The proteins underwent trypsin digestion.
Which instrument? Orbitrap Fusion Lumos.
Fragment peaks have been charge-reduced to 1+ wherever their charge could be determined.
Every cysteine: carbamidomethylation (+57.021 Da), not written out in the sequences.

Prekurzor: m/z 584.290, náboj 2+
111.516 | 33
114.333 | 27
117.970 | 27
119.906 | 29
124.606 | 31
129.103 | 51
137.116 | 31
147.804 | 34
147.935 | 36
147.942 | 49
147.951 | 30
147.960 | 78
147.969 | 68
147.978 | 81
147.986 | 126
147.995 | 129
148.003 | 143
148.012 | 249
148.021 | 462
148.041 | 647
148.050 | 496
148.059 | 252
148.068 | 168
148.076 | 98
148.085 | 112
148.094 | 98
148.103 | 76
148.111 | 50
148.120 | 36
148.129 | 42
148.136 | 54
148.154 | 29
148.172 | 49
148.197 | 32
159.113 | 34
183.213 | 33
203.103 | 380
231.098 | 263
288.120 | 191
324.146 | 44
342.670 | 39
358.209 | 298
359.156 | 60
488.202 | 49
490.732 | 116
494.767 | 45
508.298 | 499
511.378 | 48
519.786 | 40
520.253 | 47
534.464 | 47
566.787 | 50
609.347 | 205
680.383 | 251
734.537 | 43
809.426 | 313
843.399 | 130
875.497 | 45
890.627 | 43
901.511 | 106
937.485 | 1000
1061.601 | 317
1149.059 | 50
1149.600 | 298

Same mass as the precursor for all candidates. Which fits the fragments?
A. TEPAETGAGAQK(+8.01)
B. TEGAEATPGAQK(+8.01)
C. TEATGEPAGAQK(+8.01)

Answer: B

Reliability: 99%
Ion assignments: 137.116 = y1-H2O | 203.103 = a2 | 231.098 = b2 | 288.120 = b3 | 359.156 = b4 | 488.202 = b5 | 508.298 = y5 | 609.347 = y6 | 680.383 = y7 | 809.426 = y8 | 937.485 = y10